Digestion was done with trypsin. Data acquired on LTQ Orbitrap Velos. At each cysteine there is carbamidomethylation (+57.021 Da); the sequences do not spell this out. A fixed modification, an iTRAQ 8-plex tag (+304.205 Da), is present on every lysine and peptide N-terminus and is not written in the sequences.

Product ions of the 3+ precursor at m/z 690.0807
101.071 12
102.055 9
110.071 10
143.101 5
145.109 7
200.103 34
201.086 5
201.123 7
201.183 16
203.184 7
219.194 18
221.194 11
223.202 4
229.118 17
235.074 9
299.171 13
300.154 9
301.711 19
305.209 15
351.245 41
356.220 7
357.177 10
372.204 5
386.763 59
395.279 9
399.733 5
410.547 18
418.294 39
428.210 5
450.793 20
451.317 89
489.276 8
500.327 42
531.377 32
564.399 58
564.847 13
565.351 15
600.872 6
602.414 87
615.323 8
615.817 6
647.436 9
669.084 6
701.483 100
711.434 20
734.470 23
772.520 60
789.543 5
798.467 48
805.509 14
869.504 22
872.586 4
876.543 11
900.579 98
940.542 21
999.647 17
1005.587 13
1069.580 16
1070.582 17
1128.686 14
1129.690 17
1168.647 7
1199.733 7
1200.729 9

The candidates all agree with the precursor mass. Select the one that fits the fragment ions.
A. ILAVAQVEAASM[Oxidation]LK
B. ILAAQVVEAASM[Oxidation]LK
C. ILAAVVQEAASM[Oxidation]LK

ILAVAQVEAASM[Oxidation]LK (A).

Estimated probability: 99%
Ion assignments: b_4 701.483, b_6 900.579, y_1 451.317, b_3 602.414, b_5 772.520, y_2 564.399, y_4 798.467, b_1 418.294, internal-AQ 200.103, b_2 531.377, y_4-CH4SO 734.470, y_5 869.504, y_6 940.542, y_3 711.434, b_7 999.647, internal-VE 229.118, y_7 13C 1070.582, b_8 13C 1129.690, y_7 1069.580, whole tag 305.209, y_5-CH4SO 805.509, b_8 1128.686, internal-VAQ 299.171, y_7-CH4SO 1005.587, imm. Q 101.071, y_6-CH4SO 876.543, internal-QVE 357.177, y_3-CH4SO 647.436, internal-SM[Oxidation] 235.074, imm. E 102.055, b_9 13C 1200.729, internal-VEA 300.154, y_3^2+ 356.220, b_9 1199.733, internal-VE-CO 201.123, y_8 1168.647, y_4^2+ 399.733, internal-AQVE 428.210, internal-EA 201.086, a_6 872.586